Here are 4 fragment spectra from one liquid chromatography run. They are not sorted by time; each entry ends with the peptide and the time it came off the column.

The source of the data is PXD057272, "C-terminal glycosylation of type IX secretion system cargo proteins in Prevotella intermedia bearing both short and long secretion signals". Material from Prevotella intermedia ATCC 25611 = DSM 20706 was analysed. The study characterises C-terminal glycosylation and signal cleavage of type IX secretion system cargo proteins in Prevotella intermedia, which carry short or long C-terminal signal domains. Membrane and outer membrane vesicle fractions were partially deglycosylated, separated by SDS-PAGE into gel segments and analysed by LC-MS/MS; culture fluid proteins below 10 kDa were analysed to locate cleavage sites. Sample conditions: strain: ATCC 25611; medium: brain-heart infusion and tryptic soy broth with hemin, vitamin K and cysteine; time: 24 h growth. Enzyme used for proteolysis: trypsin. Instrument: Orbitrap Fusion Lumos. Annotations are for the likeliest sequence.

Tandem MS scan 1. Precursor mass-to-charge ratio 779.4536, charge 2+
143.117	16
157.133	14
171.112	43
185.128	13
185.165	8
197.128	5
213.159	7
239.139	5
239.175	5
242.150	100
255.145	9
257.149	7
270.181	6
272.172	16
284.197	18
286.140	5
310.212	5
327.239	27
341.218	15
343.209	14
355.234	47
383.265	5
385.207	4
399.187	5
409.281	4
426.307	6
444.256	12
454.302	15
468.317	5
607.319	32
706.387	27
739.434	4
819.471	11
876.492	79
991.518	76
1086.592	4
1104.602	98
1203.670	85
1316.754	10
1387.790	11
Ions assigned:
m/z 272.172: y2 +PR
m/z 343.209: y3 +A
m/z 444.256: y4 +T
m/z 607.319: y5 +Y
m/z 706.387: y6 +V
m/z 819.471: y7 +L
m/z 876.492: y8 +G
m/z 991.518: y9 +D
m/z 1104.602: y10 +L
m/z 1203.670: y11 +V
m/z 1316.754: y12 +I
m/z 1387.790: y13 +A
m/z 171.112: b2 +AV
m/z 242.150: b3 +A
m/z 355.234: b4 +I
m/z 454.302: b5 +V
m/z 739.434: b8 +LDG
m/z 255.145: y2-NH3
m/z 1086.592: y10-H2O
m/z 143.117: a2
m/z 327.239: a4
m/z 426.307: a5
m/z 157.133: int AI-CO
m/z 185.128: int AI
m/z 185.165: int IV-CO
m/z 213.159: int IV
m/z 270.181: int GLV
m/z 284.197: int VAI
m/z 286.140: int LDG
m/z 383.265: int VAIV
m/z 385.207: int VLDG
ID: AVAIVLDGLVYTAPR
Conf.: 99%
Eluted at 49.7 min

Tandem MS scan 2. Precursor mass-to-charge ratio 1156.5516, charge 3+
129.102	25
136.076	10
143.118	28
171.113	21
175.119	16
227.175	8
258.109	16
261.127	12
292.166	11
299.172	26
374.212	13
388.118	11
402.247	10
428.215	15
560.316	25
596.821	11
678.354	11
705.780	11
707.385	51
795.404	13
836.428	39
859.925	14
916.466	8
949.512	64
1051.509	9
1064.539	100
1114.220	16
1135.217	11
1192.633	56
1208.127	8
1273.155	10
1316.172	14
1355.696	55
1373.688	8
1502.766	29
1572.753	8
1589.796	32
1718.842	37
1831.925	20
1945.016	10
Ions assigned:
m/z 175.119: y1 +R
m/z 402.247: y4 +GGL
m/z 560.316: y6 +GT
m/z 707.385: y7 +F
m/z 836.428: y8 +E
m/z 949.512: y9 +L
m/z 1064.539: y10 +D
m/z 1192.633: y11 +K
m/z 596.821: y11++
m/z 1355.696: y12 +Y
m/z 678.354: y12++
m/z 1502.766: y13 +F
m/z 1589.796: y14 +S
m/z 795.404: y14++
m/z 1718.842: y15 +E
m/z 859.925: y15++
m/z 1831.925: y16 +I
m/z 916.466: y16++
m/z 1945.016: y17 +L
m/z 1208.127: y21++
m/z 1316.172: y23++ +SE
m/z 1373.688: y24++ +D
m/z 171.113: b2 +AV
m/z 299.172: b3 +Q
m/z 428.215: b4 +E
m/z 705.780: b12++
m/z 143.118: a2
m/z 1135.217: parent-CH4SO+++
m/z 227.175: int LL
m/z 258.109: int QE
m/z 292.166: int YK
m/z 136.076: immonium Y
ID: AVQEM(ox)M(ox)DSENKDLLIESFYKDLEFGTGGLR
Conf.: 99%
Eluted at 51.3 min

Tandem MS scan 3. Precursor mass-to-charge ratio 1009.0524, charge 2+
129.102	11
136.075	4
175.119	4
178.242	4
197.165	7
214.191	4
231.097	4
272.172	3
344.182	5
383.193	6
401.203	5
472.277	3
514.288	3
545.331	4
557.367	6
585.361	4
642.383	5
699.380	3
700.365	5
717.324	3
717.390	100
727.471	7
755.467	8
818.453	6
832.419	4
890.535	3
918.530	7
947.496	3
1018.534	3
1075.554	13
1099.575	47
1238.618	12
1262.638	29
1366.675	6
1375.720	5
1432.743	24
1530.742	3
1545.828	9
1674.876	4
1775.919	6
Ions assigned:
m/z 175.119: y1 +R
m/z 717.390: y7
m/z 832.419: y8 +D
m/z 1099.575: y11 +PAV
m/z 1262.638: y12 +Y
m/z 1375.720: y13 +I
m/z 1432.743: y14 +G
m/z 1545.828: y15 +L
m/z 1674.876: y16 +E
m/z 1775.919: y17 +T
m/z 472.277: b4
m/z 585.361: b5 +L
m/z 642.383: b6 +G
m/z 755.467: b7 +I
m/z 918.530: b8 +Y
m/z 700.365: y7-NH3
m/z 214.191: a2
m/z 557.367: a5
m/z 727.471: a7
m/z 890.535: a8
m/z 231.097: int TE
m/z 344.182: int ITE
m/z 383.193: int PAVD
m/z 401.203: int TELG
m/z 136.075: immonium Y
ID: KITELGIYPAVDPLGSTSR
Conf.: 99%
Eluted at 43.2 min

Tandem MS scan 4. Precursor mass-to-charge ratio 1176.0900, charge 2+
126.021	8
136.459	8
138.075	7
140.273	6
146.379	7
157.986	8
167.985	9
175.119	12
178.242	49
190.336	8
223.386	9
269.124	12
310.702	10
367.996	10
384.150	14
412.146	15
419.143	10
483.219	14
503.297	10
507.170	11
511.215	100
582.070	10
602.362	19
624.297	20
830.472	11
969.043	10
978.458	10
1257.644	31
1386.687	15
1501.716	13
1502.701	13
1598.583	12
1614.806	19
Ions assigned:
m/z 175.119: y1 +R
m/z 503.297: y4 +NTL
m/z 602.362: y5 +V
m/z 830.472: y7 +ID
m/z 1257.644: y11
m/z 1386.687: y12 +E
m/z 1501.716: y13 +D
m/z 1614.806: y14 +L
m/z 412.146: b4
m/z 511.215: b5 +V
m/z 624.297: b6 +L
m/z 384.150: a4
m/z 483.219: a5
ID: (pyro)-QEGNVLLLDEPTNDIDVNTLR
Conf.: 99%
Eluted at 57.6 min